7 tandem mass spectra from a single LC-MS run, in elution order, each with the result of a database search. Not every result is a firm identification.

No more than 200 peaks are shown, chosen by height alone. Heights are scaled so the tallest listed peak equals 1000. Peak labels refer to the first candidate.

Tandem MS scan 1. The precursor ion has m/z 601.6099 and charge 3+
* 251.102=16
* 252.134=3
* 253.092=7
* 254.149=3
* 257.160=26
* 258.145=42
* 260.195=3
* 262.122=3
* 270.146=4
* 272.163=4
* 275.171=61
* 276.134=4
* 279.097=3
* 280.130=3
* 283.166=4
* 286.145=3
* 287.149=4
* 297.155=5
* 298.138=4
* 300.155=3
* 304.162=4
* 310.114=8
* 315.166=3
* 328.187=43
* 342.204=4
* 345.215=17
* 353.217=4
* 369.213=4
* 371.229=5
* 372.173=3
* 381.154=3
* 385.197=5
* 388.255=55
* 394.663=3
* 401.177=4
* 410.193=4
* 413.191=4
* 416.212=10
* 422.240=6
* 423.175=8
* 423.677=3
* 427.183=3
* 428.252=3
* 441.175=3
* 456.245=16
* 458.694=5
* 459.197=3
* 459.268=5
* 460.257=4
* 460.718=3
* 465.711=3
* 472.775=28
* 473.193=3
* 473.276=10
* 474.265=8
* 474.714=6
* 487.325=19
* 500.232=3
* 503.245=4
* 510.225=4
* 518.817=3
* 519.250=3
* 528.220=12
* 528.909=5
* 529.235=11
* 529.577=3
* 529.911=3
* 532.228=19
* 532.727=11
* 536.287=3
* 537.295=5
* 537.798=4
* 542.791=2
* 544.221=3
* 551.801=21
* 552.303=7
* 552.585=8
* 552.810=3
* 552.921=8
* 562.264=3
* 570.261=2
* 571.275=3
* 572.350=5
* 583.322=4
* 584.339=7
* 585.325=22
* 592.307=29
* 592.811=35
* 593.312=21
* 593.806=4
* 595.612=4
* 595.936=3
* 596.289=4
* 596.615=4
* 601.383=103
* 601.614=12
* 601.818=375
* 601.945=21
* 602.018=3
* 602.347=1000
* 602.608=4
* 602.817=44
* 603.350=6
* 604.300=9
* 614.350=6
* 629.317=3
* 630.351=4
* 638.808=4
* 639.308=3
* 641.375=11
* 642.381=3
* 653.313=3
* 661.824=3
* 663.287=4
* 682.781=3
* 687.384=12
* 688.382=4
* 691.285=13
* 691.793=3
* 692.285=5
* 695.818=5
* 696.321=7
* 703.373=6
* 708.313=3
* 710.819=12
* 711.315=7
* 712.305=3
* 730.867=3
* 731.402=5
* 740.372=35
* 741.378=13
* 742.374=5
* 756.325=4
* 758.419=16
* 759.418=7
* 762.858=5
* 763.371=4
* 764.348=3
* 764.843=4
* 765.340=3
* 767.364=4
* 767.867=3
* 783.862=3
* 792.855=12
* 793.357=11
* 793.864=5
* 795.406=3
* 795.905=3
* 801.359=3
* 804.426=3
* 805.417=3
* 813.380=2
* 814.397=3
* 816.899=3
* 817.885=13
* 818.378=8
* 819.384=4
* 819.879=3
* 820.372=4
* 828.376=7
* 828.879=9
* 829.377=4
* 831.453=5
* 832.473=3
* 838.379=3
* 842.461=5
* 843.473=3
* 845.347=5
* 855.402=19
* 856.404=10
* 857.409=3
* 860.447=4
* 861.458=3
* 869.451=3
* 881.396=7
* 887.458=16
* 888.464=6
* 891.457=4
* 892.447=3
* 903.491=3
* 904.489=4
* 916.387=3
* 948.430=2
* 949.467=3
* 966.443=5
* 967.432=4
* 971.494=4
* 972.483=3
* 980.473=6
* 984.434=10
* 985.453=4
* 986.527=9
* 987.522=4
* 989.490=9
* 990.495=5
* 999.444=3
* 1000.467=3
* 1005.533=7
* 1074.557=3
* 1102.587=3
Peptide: unidentified

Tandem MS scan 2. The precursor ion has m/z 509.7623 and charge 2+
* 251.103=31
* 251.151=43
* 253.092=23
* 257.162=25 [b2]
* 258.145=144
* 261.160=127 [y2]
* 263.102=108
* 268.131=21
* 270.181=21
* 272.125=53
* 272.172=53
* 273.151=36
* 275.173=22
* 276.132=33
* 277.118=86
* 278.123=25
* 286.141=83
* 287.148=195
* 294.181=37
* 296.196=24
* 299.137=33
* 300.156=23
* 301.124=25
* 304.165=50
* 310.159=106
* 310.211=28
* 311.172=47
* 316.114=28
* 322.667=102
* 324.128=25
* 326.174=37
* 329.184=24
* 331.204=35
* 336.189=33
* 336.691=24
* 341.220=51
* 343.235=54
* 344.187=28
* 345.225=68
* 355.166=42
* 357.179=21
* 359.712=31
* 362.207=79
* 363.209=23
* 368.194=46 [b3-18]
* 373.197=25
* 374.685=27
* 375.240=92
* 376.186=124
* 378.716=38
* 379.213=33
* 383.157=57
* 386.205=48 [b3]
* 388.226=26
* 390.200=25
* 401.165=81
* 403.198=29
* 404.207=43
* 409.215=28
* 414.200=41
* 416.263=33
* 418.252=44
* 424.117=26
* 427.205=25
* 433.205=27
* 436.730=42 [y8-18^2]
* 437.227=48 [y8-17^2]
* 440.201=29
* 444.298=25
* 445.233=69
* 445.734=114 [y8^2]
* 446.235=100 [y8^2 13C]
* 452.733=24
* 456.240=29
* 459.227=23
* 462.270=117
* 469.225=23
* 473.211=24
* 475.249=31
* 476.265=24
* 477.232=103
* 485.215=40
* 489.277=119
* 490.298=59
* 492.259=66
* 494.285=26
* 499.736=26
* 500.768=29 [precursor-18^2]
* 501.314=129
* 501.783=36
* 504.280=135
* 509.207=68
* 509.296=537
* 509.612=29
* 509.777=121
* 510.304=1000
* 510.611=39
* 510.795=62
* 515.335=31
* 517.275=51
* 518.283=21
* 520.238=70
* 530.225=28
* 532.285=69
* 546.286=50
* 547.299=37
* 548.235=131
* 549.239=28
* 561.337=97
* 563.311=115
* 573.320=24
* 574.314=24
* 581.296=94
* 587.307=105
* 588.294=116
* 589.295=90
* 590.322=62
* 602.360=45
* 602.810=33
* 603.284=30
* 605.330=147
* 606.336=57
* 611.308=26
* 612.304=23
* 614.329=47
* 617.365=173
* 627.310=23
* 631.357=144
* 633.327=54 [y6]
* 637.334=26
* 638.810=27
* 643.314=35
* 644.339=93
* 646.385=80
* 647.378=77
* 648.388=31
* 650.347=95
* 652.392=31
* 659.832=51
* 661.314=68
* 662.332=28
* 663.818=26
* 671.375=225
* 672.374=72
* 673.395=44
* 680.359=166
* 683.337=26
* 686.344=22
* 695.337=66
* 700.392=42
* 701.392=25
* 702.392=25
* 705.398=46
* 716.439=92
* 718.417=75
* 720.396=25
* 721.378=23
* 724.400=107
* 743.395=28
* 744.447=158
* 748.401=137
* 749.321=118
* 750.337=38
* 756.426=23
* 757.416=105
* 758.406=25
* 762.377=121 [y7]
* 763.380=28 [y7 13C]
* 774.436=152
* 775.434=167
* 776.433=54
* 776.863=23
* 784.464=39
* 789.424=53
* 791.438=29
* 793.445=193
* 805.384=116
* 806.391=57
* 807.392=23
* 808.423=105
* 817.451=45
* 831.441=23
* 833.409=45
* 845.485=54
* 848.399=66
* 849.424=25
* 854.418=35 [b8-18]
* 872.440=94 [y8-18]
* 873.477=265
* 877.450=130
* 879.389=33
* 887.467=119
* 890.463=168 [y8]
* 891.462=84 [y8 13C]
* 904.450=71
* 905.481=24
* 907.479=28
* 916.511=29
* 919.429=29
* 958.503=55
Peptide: QKEPSTSNK [0.35]; else another sequence or form [0.65]

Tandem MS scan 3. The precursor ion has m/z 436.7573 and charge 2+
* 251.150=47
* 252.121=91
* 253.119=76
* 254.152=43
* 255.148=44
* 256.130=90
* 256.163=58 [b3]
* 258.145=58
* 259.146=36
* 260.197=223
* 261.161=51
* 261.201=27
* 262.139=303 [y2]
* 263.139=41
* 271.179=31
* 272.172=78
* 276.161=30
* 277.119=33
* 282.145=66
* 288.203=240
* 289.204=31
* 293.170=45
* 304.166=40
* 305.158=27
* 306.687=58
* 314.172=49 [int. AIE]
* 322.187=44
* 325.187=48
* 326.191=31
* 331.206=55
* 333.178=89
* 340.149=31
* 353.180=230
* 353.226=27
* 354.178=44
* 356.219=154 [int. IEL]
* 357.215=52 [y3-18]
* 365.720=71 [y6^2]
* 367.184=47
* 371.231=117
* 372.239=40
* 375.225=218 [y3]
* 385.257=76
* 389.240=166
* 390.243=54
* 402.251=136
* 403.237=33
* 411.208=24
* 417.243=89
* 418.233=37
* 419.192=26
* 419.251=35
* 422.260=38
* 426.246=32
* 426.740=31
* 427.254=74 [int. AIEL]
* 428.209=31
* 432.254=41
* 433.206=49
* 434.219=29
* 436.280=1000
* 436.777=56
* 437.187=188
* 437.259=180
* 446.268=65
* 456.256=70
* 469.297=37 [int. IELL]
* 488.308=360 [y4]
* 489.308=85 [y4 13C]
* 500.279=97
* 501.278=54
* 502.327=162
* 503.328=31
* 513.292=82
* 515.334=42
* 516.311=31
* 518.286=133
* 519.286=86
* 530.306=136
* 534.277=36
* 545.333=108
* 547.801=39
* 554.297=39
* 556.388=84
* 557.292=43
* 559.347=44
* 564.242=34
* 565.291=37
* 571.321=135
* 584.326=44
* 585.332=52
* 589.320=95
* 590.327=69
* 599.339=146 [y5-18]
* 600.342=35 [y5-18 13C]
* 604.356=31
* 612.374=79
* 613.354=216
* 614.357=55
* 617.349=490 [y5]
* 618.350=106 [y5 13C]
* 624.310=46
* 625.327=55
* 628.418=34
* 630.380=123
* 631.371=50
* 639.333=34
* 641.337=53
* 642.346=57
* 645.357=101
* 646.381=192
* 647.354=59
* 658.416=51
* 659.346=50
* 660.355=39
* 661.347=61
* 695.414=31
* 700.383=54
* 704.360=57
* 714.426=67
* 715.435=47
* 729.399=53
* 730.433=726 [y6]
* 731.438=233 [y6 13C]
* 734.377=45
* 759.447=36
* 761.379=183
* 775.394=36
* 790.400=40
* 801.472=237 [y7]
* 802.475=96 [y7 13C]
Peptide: AAIELLDK [0.45]; else AALELLDK [0.45]
These differ only by I and L, which have the same mass.

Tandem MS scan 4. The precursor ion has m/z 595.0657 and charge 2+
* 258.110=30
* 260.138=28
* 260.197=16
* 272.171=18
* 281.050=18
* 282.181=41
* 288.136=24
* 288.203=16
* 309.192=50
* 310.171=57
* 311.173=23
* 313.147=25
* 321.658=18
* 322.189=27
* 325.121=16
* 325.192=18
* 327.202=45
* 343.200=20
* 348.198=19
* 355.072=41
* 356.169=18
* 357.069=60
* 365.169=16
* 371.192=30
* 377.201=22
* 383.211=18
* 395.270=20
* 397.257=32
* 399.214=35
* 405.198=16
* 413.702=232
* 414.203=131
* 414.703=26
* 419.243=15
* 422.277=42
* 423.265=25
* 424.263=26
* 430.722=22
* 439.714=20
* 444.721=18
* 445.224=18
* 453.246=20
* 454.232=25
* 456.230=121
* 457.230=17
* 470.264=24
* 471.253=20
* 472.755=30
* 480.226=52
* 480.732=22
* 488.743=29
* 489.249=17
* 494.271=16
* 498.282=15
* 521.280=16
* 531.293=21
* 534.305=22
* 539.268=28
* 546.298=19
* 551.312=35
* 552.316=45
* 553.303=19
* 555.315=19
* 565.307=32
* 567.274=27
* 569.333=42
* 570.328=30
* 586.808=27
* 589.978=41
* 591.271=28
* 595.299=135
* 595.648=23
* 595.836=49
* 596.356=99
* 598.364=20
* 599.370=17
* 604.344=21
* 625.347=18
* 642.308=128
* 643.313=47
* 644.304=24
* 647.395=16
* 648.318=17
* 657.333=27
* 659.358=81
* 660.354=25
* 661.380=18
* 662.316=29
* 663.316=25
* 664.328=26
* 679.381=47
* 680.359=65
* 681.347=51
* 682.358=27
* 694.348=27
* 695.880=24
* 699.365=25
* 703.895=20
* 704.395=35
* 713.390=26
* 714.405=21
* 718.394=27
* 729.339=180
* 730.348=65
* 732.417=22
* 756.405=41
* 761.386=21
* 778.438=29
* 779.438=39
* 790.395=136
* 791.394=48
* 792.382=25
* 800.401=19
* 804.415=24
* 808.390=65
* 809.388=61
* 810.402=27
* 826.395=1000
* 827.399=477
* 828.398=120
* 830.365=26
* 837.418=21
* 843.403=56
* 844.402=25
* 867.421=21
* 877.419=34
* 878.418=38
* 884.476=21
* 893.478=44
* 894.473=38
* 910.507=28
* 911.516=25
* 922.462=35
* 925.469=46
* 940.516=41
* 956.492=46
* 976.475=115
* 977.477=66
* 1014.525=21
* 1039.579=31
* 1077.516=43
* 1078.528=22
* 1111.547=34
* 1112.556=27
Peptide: unknown
Seems to contain ions of: QVVLEQVDKVQWVPSWGHSR (4+, m/z 595.06): b3 327.20, y4 456.23, b5 569.33, y5 642.31, y6 729.34, y7 826.40, y8 925.47, b9 1039.58, y9 1111.55

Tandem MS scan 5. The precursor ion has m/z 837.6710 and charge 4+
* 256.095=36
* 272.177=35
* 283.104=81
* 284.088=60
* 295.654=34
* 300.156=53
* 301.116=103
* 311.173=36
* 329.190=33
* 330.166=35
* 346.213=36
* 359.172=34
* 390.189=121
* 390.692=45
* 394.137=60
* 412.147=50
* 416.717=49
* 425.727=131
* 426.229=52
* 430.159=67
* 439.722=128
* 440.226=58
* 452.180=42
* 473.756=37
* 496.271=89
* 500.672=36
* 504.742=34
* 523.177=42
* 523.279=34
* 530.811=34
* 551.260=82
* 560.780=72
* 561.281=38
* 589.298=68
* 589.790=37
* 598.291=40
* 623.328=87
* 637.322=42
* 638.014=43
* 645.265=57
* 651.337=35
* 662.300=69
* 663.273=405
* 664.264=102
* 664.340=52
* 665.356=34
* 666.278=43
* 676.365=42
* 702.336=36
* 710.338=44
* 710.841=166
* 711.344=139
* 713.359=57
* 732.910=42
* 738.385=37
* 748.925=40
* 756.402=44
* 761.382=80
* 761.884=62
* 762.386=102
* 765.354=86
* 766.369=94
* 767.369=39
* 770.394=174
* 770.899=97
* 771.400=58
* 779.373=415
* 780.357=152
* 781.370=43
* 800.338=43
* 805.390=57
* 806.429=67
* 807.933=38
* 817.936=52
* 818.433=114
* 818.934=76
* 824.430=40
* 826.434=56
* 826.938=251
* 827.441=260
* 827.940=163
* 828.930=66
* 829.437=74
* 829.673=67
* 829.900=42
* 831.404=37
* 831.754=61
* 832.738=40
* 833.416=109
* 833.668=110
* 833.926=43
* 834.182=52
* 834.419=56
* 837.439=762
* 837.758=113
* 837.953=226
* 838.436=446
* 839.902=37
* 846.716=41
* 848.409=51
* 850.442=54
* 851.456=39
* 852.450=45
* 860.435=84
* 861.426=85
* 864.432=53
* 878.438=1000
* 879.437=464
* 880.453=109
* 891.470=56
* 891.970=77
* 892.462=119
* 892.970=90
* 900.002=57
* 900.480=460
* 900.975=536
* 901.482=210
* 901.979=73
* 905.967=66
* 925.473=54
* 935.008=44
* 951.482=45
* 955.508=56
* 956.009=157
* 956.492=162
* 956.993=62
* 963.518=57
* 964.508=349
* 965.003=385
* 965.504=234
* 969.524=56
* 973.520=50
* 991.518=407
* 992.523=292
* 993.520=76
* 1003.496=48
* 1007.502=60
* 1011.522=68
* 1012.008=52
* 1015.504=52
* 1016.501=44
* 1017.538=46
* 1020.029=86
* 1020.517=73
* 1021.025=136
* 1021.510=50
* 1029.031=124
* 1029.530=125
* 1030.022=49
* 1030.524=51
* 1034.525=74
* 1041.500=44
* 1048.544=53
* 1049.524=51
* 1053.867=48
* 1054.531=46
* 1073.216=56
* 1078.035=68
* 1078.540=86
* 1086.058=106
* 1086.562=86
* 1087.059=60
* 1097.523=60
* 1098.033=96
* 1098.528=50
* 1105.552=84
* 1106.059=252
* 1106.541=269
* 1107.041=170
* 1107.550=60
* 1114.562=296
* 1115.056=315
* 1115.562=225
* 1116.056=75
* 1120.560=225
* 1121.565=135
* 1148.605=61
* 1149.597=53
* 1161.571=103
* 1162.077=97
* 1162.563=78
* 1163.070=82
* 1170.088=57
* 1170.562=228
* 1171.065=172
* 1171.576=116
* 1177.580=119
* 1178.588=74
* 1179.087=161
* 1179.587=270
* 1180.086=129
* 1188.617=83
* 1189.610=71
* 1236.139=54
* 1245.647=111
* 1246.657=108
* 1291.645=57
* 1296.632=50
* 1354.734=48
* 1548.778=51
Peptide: unidentified

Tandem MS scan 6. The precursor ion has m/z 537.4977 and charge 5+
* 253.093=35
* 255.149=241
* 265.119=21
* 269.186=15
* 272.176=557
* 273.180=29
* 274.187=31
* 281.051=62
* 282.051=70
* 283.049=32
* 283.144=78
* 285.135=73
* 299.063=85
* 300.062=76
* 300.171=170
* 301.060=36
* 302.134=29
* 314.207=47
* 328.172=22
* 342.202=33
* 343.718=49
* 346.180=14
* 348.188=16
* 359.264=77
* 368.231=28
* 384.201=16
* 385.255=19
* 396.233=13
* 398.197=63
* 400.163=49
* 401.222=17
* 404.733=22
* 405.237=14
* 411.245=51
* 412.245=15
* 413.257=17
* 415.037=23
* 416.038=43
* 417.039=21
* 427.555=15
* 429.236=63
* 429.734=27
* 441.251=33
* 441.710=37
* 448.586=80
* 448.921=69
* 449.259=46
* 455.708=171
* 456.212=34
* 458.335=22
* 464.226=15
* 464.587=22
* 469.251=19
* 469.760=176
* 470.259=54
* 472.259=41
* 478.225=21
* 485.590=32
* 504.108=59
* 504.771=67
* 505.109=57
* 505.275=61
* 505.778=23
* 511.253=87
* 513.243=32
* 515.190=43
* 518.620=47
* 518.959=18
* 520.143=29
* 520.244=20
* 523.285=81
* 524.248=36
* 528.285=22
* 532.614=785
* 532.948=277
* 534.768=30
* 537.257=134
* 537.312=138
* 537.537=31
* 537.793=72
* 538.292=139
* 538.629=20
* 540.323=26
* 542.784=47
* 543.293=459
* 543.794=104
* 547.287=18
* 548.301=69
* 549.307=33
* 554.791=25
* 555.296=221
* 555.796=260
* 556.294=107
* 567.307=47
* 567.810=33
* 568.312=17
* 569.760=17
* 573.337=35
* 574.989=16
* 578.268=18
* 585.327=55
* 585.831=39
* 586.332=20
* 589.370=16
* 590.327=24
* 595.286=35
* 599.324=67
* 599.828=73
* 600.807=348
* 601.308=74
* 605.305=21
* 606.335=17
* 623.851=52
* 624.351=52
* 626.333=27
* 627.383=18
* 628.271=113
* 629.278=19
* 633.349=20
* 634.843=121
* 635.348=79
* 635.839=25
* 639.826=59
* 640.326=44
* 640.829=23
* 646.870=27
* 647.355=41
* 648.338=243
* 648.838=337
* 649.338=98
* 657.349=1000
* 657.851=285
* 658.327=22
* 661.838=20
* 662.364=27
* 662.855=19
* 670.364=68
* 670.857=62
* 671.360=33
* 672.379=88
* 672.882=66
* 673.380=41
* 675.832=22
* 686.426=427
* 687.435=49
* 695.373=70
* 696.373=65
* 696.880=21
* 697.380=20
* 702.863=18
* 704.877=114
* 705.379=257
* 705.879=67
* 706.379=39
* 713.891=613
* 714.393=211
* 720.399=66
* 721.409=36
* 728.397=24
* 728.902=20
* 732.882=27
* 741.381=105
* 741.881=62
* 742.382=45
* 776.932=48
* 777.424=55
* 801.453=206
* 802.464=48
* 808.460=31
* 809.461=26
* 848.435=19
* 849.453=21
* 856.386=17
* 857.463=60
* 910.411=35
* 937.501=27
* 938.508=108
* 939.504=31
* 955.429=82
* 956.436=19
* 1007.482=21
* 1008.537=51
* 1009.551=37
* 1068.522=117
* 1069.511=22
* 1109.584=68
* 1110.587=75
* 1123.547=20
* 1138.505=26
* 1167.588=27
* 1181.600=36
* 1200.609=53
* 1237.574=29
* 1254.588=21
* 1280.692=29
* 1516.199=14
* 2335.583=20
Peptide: no reliable match
Seems to contain ions of: WLLDFHDPMVLVK (3+, m/z 538.29): b2 300.17, y3 359.26, b3 413.26, y4 458.34, b4 528.29, y5 589.37, y6 686.43, y7 801.45, y8 938.51, y10 1200.61

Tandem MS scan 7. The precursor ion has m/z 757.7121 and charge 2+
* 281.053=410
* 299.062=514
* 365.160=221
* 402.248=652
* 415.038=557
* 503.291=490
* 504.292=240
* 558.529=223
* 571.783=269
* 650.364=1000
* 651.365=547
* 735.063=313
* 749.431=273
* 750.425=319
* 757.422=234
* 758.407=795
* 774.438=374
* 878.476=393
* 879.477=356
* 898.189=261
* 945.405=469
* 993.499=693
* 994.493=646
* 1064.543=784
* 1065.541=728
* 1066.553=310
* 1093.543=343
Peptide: unassigned
Seems to contain ions of: EATSEVDTFLIADEVFTGLGR (3+, m/z 757.38): y4 402.25, y5 503.29, y6 650.36, y7 749.43, y8 878.48, y9 993.50, y10 1064.54

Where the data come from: Sample species: Myxococcus xanthus. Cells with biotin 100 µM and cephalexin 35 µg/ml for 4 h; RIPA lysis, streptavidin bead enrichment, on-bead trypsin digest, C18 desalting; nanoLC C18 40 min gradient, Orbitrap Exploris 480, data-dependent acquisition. The sample: material: cells; treatment: biotin 100 µM and cephalexin 35 µg/ml; time: 4 h; medium: 1% CTT liquid medium; extract: streptavidin enrichment of biotinylated proteins, on-bead tryptic digest. Peptides were generated by digestion with trypsin. The fragmentation method was HCD, and the measurements were made on Orbitrap Exploris 480.